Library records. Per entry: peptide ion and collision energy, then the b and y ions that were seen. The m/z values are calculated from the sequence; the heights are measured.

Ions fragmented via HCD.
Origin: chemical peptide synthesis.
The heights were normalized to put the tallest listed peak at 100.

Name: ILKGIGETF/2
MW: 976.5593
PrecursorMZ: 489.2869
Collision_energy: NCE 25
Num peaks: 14
166.086 100 y1
227.175 26 b2
267.134 48 y2
355.270 1 b3
356.224 3 b7 2+
412.292 4 b4
453.198 3 y4
525.376 18 b5
582.397 4 b6
623.304 6 y6
711.440 33 b7
751.398 78 y7
812.488 34 b8
864.483 32 y8

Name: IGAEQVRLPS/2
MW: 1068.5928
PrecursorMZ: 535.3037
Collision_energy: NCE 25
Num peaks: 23
106.050 1 y1
171.113 38 b2
203.103 100 y2
242.150 25 b3
316.187 15 y3
350.211 6 y6 2+
371.193 21 b4
377.714 9 b7 2+
414.732 6 y7 2+
434.256 20 b8 2+
450.251 17 y8 2+
472.288 45 y4
478.762 10 y9 2+
482.782 13 b9 2+
499.251 10 b5
571.356 34 y5
598.320 7 b6
699.415 30 y6
754.421 12 b7
828.457 18 y7
867.505 35 b8
899.495 13 y8
956.516 38 y9

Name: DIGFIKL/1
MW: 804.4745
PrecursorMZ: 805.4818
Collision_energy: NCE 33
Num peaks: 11
132.102 1 y1
229.118 31 b2
260.197 69 y2
286.140 100 b3
373.281 20 y3
433.208 79 b4
520.349 4 y4
546.292 10 b5
577.371 9 y5
674.387 1 b6
690.455 5 y6

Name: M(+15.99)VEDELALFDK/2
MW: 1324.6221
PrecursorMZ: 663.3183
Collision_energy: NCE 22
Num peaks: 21
147.113 7 y1
247.111 83 b2
262.140 28 y2
376.154 35 b3
409.208 50 y3
475.745 1 y8 2+
491.181 10 b4
522.292 31 y4
540.266 2 y9 2+
589.801 1 y10 2+
593.329 32 y5
620.223 13 b5
706.413 21 y6
733.307 10 b6
804.344 15 b7
835.456 12 y7
917.428 13 b8
950.483 41 y8
1064.497 6 b9
1079.526 100 y9
1178.594 7 y10

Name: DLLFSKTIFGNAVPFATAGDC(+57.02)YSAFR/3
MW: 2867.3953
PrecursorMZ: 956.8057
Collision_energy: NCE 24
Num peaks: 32
175.119 4 y1
229.118 10 b2
322.187 4 y2
342.202 13 b3
393.224 3 y3
480.257 4 y4
489.271 5 b4
574.245 2 y10 2+
576.303 2 b5
609.764 1 y11 2+
618.835 14 b11 2+
643.320 3 y5
654.353 66 b12 2+
703.888 8 b13 2+
704.398 8 b6
731.825 100 y13 2+
781.359 6 y14 2+
803.350 4 y6
805.445 2 b7
861.467 2 b16 2+
975.399 27 y8
1046.436 10 y9
1065.598 9 b9
1122.619 2 b10
1147.484 15 y10
1190.573 2 y22 2+
1218.521 6 y11
1236.662 3 b11
1307.699 12 b12
1365.589 3 y12
1406.768 29 b13
1462.642 56 y13

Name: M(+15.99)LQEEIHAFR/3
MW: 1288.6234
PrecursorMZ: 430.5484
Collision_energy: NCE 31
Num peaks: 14
175.119 21 y1
261.127 7 b2
265.645 64 y4 2+
322.187 53 y2
386.709 7 y6 2+
389.185 5 b3
393.224 100 y3
451.230 11 y7 2+
515.259 7 y8 2+
530.283 84 y4
571.801 6 y9 2+
643.367 22 y5
772.410 26 y6
901.453 21 y7

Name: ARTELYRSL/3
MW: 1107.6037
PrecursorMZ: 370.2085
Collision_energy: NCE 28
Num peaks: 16
132.102 4 y1
219.134 3 y2
228.146 10 b2
229.622 2 b4 2+
269.653 3 y4 2+
326.195 1 y5 2+
329.193 9 b3
375.235 27 y3
445.746 5 b7 2+
458.236 71 b4
489.262 2 b8 2+
519.291 2 y8 2+
538.298 100 y4
571.320 12 b5
651.382 18 y5
780.425 1 y6

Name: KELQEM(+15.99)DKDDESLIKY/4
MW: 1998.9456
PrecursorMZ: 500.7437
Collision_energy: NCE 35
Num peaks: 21
182.081 100 y1
212.134 3 y3 2+
250.147 1 b4 2+
258.145 4 b2
268.676 4 y4 2+
310.176 34 y2
312.192 2 y5 2+
314.669 1 b5 2+
371.229 7 b3
423.260 20 y3
499.287 3 b4
536.344 6 y4
567.261 4 b9 2+
613.301 1 y10 2+
623.376 5 y5
624.774 10 b10 2+
628.330 4 b5
689.296 3 b11 2+
732.812 1 b12 2+
775.365 1 b6
890.392 1 b7